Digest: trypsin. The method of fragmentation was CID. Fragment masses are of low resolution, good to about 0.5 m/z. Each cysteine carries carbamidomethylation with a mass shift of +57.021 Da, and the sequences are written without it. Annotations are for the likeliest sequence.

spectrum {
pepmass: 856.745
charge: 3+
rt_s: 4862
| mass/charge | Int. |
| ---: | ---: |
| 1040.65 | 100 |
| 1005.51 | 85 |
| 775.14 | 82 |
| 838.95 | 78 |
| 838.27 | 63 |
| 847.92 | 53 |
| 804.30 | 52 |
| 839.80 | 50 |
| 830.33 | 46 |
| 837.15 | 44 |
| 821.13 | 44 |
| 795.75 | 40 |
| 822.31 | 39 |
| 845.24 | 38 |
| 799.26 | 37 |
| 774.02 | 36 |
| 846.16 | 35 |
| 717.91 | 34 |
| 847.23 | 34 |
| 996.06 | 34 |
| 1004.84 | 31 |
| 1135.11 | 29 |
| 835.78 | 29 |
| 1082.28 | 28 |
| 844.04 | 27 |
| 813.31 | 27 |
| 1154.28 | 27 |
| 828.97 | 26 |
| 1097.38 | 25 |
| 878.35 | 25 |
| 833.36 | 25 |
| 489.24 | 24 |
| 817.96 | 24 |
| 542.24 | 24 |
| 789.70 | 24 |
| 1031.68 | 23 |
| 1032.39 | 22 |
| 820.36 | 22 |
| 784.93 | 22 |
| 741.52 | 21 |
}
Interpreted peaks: y4+ or b6+ at 489.24; b7-H2O+ at 542.24; y7+ at 804.30; b10+ at 813.31; y15++ at 878.35; y18++ at 1004.84; b21-H2O++ or y19-H2O++ at 1031.68; y19++ or b21++ at 1040.65; b22++ at 1097.38; b23++ at 1154.28
Best candidate: SGASSVAPGVLCILDSYSGEELNSR
Reliability: strong, 90%
Share of listed intensity explained: 23% | Backbone bonds with an ion: 5 of 24 | Neutral mass: 2567.213 Da | Residues the ladder does not order: S1-A7, P8-V10, L11-S18, G19-L22, S24-R25